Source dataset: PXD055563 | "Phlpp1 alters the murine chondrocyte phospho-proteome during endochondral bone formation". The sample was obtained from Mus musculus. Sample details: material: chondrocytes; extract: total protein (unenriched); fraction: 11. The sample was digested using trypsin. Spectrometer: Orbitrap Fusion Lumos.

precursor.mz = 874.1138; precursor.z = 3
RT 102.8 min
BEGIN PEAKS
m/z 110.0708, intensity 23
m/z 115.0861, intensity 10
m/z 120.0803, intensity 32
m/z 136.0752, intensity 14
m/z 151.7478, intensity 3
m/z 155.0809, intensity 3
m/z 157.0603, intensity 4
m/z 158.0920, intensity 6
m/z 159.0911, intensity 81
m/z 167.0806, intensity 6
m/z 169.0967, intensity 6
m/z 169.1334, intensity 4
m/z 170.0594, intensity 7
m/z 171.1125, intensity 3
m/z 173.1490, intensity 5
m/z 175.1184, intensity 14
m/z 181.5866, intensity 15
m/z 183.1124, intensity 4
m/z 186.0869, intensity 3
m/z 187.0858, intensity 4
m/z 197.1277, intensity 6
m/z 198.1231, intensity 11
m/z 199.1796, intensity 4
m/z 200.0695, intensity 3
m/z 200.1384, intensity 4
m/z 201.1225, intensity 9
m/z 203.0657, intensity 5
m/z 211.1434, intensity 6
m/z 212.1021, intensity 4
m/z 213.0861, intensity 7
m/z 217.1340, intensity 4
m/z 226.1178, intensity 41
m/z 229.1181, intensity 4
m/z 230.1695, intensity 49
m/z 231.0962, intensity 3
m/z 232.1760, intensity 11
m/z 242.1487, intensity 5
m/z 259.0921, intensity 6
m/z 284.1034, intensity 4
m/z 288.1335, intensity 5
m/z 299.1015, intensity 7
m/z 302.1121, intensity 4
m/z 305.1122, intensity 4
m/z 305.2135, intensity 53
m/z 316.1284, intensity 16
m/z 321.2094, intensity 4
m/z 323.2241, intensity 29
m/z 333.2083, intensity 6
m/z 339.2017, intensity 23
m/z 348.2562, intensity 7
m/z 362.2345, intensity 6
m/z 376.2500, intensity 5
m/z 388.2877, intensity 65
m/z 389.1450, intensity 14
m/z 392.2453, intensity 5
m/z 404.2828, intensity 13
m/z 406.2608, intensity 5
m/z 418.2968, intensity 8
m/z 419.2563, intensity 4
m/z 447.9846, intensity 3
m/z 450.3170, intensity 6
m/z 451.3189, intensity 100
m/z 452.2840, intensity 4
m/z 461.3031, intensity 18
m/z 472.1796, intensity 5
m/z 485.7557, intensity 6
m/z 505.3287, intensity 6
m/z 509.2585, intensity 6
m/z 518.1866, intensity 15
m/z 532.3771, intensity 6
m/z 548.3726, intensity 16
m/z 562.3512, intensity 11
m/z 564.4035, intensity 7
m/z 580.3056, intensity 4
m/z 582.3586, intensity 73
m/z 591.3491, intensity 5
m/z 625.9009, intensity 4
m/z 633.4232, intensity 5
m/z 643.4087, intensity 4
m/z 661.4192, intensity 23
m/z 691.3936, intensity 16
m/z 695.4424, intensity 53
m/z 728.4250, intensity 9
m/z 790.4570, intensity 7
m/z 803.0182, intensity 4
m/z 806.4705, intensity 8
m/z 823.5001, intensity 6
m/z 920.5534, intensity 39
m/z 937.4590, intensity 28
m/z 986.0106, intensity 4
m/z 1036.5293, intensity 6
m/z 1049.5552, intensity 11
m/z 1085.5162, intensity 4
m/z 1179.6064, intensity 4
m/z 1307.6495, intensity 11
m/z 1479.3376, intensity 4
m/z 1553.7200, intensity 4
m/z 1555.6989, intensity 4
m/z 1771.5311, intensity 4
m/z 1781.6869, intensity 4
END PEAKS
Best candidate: SDWEVK[TMTpro]EEMDFPQLMK[TMTpro] [almost certain, 99%]
Elemental formula: C105[13C]14H184N22[15N]4O35S2; Monoisotopic mass: 2619.3210 Da; Precursor mass error: -0.5 ppm; Share of listed intensity explained: 46%; Bond coverage: 11 of 15; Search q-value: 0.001; Protein: Eukaryotic translation initiation factor 3 subunit D (Eif3d, O70194); Location: 166-181; Taxon: Mus musculus; Measured neutral mass: 2619.320 Da
Peak labels:
* 120.0803 = F immonium
* 159.0911 = W immonium
* 203.0657 = b(2)
* 305.2135 = cleaved tag
* 339.2017 = internal PQL
* 389.1450 = b(3)
* 451.3189 = y(1)
* 518.1866 = b(4)
* 582.3586 = y(2)
* 643.4087 = internal EVK[TMTpro]-H2O
* 661.4192 = internal EVK[TMTpro]
* 691.3936 = internal K[TMTpro]EE
* 695.4424 = y(3)
* 790.4570 = internal EVK[TMTpro]E
* 806.4705 = y(4)-NH3
* 823.5001 = y(4)
* 920.5534 = y(5)
* 1049.5552 = b(6)
* 1085.5162 = b(15) 2+
* 1307.6495 = b(8)
* 1553.7200 = b(10)